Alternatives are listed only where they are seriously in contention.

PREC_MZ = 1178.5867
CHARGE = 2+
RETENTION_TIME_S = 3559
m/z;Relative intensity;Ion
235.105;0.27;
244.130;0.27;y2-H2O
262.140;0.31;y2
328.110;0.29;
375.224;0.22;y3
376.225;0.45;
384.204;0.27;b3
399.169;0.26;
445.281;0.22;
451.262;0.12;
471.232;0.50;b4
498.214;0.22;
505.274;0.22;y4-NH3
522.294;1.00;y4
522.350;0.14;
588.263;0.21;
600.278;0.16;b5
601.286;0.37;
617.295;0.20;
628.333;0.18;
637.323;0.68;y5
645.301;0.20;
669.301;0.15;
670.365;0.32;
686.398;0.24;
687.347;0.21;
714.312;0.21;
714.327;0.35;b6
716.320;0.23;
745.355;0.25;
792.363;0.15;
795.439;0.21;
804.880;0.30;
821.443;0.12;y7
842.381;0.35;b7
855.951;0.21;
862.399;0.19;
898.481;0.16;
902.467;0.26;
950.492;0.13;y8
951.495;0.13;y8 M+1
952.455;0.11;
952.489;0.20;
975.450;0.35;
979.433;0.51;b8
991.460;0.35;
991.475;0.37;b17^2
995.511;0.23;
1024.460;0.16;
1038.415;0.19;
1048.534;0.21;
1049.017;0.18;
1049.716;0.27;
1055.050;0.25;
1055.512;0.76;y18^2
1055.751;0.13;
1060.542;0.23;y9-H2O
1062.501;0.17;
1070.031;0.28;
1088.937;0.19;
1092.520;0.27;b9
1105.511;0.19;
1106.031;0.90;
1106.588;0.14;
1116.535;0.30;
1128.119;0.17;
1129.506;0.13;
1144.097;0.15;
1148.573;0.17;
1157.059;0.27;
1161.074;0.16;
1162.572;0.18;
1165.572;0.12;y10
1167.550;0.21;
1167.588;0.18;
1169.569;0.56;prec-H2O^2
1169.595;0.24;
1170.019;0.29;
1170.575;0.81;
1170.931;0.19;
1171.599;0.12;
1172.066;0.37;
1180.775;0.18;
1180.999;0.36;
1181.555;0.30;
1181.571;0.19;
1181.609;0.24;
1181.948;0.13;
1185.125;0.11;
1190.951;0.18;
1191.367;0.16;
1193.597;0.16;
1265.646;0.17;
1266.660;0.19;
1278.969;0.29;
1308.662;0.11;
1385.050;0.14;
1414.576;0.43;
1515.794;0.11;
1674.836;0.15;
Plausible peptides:
* FVHSENQHLVSQEALDFLDK, 99%
Mods: none; Molecular formula: C105H158N28O34; Error: +4.0 ppm; Intensity explained: 29%; Cleavages seen: 15 of 19; Observed mass: 2355.159 Da

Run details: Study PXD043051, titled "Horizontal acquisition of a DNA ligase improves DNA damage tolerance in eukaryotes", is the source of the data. This sample is of Adineta vaga origin. The protease here was trypsin. The instrument used was timsTOF Pro.